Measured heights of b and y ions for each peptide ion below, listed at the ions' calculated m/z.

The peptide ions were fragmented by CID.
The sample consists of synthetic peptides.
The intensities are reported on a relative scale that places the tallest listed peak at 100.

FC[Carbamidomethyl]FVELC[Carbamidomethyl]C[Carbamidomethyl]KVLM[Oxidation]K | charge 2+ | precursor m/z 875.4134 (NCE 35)
294.148 19 y2
308.106 31 b2
407.232 41 y3
455.175 41 b3
506.301 19 y4
534.274 5 y8²⁺
554.243 15 b4
622.767 2 b9²⁺
634.396 12 y5
648.330 22 y10²⁺
672.301 10 b10²⁺
683.286 29 b5
721.864 45 y11²⁺
728.843 10 b11²⁺
794.426 35 y6
796.370 21 b6
801.879 24 y12²⁺
802.361 24 b12²⁺
954.457 86 y7
956.400 13 b7
1067.541 85 y8
1116.431 8 b8
1196.584 100 y9
1244.526 14 b9
1295.652 40 y10
1343.594 66 b10
1442.720 30 y11
1456.679 52 b11
1602.751 1 y12
1603.714 14 b12

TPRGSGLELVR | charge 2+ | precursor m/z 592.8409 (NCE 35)
175.119 30 y1
199.108 2 b2
250.135 1 b5²⁺
274.187 15 y2
315.203 2 y5²⁺
335.188 2 b7²⁺
343.713 2 y6²⁺
355.209 12 b3
387.229 93 y7²⁺
387.271 93 y3
399.709 7 b8²⁺
412.230 7 b4
456.251 19 b9²⁺
493.791 100 y9²⁺
499.262 11 b5
505.785 11 b10²⁺
516.314 7 y4
542.317 57 y10²⁺
556.284 10 b6
629.398 6 y5
669.368 10 b7
686.420 12 y6
773.452 12 y7
798.410 84 b8
830.473 97 y8
911.495 41 b9
986.574 1 y9
1010.563 71 b10

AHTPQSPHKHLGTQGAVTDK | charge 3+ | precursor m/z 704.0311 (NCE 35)
209.103 5 b2
262.140 2 y2
267.150 1 y5²⁺
268.135 1 b5²⁺
310.151 10 b3
360.177 1 b7²⁺
363.187 3 y3
407.204 1 b4
410.214 1 y8²⁺
428.707 1 b8²⁺
438.725 1 y9²⁺
462.256 1 y4
492.754 1 b9²⁺
535.262 1 b5
561.284 1 b10²⁺
563.796 10 y11²⁺
590.314 3 y6
617.826 14 b11²⁺
627.844 4 y12²⁺
646.336 6 b12²⁺
696.373 3 y13²⁺
696.860 3 b13²⁺
718.373 1 y7
719.347 1 b7
760.889 2 b14²⁺
819.421 2 y8
856.406 1 b8
874.453 3 b17²⁺
876.442 14 y9
900.971 100 y17²⁺
951.495 35 y18²⁺
982.490 6 b19²⁺
984.501 2 b9
989.526 8 y10
1121.560 2 b10
1126.585 9 y11
1575.824 1 y15
1703.882 1 y16

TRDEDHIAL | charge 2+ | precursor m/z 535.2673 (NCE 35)
203.139 2 y2
227.145 1 y4²⁺
258.156 1 b2
309.130 1 b5²⁺
316.223 2 y3
349.179 1 y6²⁺
373.183 2 b3
377.659 61 b6²⁺
406.693 1 y7²⁺
434.201 74 b7²⁺
453.282 2 y4
469.720 100 b8²⁺
484.743 1 y8²⁺
502.226 2 b4
568.309 1 y5
617.253 7 b5
697.352 1 y6
754.311 33 b6
812.378 1 y7
867.396 5 b7
938.433 1 b8
968.480 1 y8

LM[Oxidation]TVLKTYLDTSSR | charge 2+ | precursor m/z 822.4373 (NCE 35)
261.127 8 b2
262.151 2 y2
349.183 4 y3
362.174 7 b3
402.238 1 b7²⁺
421.206 2 y7²⁺
450.231 83 y4
461.243 10 b4
535.777 5 y9²⁺
540.312 1 b9²⁺
565.258 20 y5
574.327 6 b5
592.320 5 y10²⁺
597.826 1 b10²⁺
641.854 6 y11²⁺
648.349 1 b11²⁺
678.342 19 y6
692.378 37 y12²⁺
702.422 5 b6
735.381 4 b13²⁺
803.470 15 b7
841.405 34 y7
942.453 100 y8
966.533 6 b8
1070.548 65 y9
1079.617 5 b9
1183.632 47 y10
1194.644 39 b10
1282.700 7 y11
1295.692 1 b11
1382.724 1 b12
1383.748 17 y12
1469.756 2 b13
1530.783 1 y13

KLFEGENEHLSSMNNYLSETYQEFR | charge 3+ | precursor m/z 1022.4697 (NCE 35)
288.163 1 b5²⁺
290.148 2 y4²⁺
322.187 8 y2
389.255 1 b3
422.203 3 y6²⁺
451.230 4 y3
474.227 6 b8²⁺
518.297 1 b4
530.241 5 y8²⁺
542.757 25 b9²⁺
575.319 5 b5
579.289 7 y4
599.299 12 b10²⁺
642.815 10 b11²⁺
668.314 13 y10²⁺
686.331 15 b12²⁺
704.361 12 b6
725.336 7 y11²⁺
742.352 24 y5
782.357 5 y12²⁺
808.872 20 b14²⁺
818.404 13 b7
843.400 44 y6
847.878 11 y13²⁺
865.894 42 b15²⁺
891.394 12 y14²⁺
934.910 12 y15²⁺
947.425 92 b16²⁺
947.447 92 b8
972.442 43 y7
991.452 98 y16²⁺
1047.484 12 b18²⁺
1059.474 100 y8
1084.506 20 b9
1112.005 10 b19²⁺
1124.502 10 y18²⁺
1162.529 14 b20²⁺
1172.558 58 y9
1181.524 16 y19²⁺
1197.590 18 b10
1244.060 11 b21²⁺
1246.045 10 y20²⁺
1274.556 27 y21²⁺
1284.622 9 b11
1308.090 7 b22²⁺
1335.622 23 y10
1371.654 1 b12
1372.611 22 b23²⁺
1412.611 22 y23²⁺
1446.145 10 b24²⁺
1449.664 11 y11
1469.153 32 y24²⁺
1502.694 8 b13
1563.707 13 y12
1616.737 1 b14
1694.748 3 y13
1730.780 1 b15
1781.780 3 y14
1868.812 11 y15

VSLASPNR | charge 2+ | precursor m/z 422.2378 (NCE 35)
175.119 1 y1
187.108 27 b2
237.127 4 y4²⁺
289.162 1 y2
300.192 13 b3
329.188 35 y6²⁺
371.229 44 b4
372.704 11 y7²⁺
386.215 40 y3
458.261 8 b5
473.247 100 y4
544.284 89 y5
555.314 1 b6
657.368 78 y6
669.357 1 b7
744.400 16 y7

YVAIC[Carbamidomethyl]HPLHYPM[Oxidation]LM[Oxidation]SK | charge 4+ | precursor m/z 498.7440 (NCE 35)
147.113 1 y1
191.094 1 y3²⁺
234.145 1 y2
263.139 5 b2
321.153 1 y5²⁺
334.176 1 b3
346.830 1 y8³⁺
369.680 1 y6²⁺
372.679 1 b6²⁺
381.180 1 y3
416.875 1 y10³⁺
418.874 1 b10³⁺
421.205 1 b7²⁺
447.260 1 b4
451.212 1 y7²⁺
451.225 1 b11³⁺
462.562 1 y11³⁺
477.747 1 b8²⁺
515.905 2 y12³⁺
546.276 1 b9²⁺
553.600 2 y13³⁺
577.279 100 y14³⁺
607.291 1 b5
615.954 1 b15³⁺
624.809 2 y10²⁺
641.300 1 y5
676.334 1 b11²⁺
693.339 1 y11²⁺
738.352 1 y6
744.350 1 b6
773.354 1 y12²⁺
806.394 1 b13²⁺
841.403 1 b7
879.912 1 b14²⁺
901.416 1 y7
954.487 1 b8
1091.546 1 b9
1248.612 1 y10